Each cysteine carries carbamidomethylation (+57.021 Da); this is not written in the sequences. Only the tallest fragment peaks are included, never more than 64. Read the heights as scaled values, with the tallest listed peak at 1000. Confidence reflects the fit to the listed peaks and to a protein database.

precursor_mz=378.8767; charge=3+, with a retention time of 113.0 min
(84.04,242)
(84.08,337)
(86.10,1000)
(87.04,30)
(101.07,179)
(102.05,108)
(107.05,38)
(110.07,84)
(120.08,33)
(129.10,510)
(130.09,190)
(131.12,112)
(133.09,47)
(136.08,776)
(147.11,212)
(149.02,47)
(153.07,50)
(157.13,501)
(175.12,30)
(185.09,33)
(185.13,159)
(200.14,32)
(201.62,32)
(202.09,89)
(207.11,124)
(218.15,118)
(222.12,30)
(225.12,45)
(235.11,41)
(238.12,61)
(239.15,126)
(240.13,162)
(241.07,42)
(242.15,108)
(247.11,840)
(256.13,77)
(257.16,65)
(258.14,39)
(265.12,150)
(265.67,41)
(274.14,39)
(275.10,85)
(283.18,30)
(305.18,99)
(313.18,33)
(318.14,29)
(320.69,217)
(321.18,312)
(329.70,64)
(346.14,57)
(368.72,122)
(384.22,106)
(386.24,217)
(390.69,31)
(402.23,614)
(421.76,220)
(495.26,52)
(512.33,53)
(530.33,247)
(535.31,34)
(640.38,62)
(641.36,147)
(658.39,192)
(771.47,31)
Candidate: EYALQKPSAK, probability 99%
Calculated mass: 1133.6081 Da
Precursor error: +0.2 ppm
Backbone bonds with an ion: 8 of 9
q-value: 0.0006
Measured neutral mass: 1133.608 Da
Fragment annotation:
  84.04 E-H2O immonium
  84.08 K-NH3 immonium
  86.10 L/I immonium
  101.07 Q immonium
  102.05 a(1)
  129.10 y(1)-H2O
  130.09 y(1)-NH3
  136.08 Y immonium
  147.11 y(1)
  157.13 int AL-CO
  185.09 int PS
  185.13 int AL
  200.14 y(2)-H2O
  201.62 y(4)(2+)
  207.11 int YA-CO
  218.15 y(2)
  235.11 int YA
  238.12 int PSA-H2O
  242.15 int LQ
  256.13 int PSA
  257.16 y(5)-NH3(2+)
  265.12 a(2)
  265.67 y(5)(2+)
  275.10 b(2)-H2O
  305.18 y(3)
  313.18 int ALQ
  320.69 y(6)-H2O(2+)
  321.18 y(6)-NH3(2+)
  329.70 y(6)(2+)
  346.14 b(3)-H2O
  384.22 y(4)-H2O
  386.24 y(7)(2+)
  402.23 y(4)
  421.76 y(8)(2+)
  530.33 y(5)
  640.38 y(6)-H2O
  641.36 y(6)-NH3
  658.39 y(6)
  771.47 y(7)

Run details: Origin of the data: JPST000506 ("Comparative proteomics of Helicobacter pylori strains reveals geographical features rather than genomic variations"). Experimental condition: organism: Helicobacter pylori. Cleaved with trypsin.